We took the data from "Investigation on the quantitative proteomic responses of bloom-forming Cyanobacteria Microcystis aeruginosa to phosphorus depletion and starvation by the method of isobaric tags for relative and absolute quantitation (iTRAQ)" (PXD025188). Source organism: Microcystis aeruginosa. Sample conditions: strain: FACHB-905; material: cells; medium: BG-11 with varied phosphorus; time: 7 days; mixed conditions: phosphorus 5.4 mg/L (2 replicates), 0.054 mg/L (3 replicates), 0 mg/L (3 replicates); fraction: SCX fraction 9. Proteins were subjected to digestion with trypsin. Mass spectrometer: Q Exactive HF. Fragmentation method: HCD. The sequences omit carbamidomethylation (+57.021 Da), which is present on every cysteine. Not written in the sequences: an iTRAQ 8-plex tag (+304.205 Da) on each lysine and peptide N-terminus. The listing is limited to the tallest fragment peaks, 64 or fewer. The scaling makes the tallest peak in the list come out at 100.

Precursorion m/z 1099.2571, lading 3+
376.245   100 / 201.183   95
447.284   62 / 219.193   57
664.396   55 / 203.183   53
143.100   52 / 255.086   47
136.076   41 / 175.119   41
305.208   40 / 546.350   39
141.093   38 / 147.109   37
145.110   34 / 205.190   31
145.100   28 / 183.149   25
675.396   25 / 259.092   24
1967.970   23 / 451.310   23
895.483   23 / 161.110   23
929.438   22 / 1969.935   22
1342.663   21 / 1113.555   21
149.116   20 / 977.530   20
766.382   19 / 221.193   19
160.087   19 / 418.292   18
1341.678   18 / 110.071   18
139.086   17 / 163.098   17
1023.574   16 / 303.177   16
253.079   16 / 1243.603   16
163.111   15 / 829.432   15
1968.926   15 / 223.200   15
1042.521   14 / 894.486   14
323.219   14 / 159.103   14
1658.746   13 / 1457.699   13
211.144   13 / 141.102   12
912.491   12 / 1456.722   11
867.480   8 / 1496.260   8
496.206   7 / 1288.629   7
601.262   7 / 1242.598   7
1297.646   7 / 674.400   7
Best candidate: AAVQ[+0.9840]GYKPIVSDDVEALYTAYQAGR as its M+1 isotope
Confidence: 90%
Mods: deamidation on Q4 | Formula: C134[13C]14H232N36[15N]2O46 | Calculated monoisotopic mass: 3293.7393 Da | Backbone bonds with an ion: 16 of 24 | Organism: Microcystis aeruginosa | Observed mass: 3294.749 Da (M+1 peak) | Residues whose order the peaks leave open: G5-Y6, P8-V10, S11-D12, T19-Q22, A23-G24
Peaks accounted for:
ion	m/z
immonium Y	136.08
y1	175.12
y3	303.18
b1	376.25
b2	447.28
b3	546.35
b7++	664.40
b4	675.40
y7	766.38
a6	867.48
b6	895.48
y8	929.44
b13++	977.53
y9	1042.52
y10	1113.56
y11	1242.60
y11 isotope	1243.60
y12	1341.68
y13	1456.72
y15	1658.75
y18	1967.97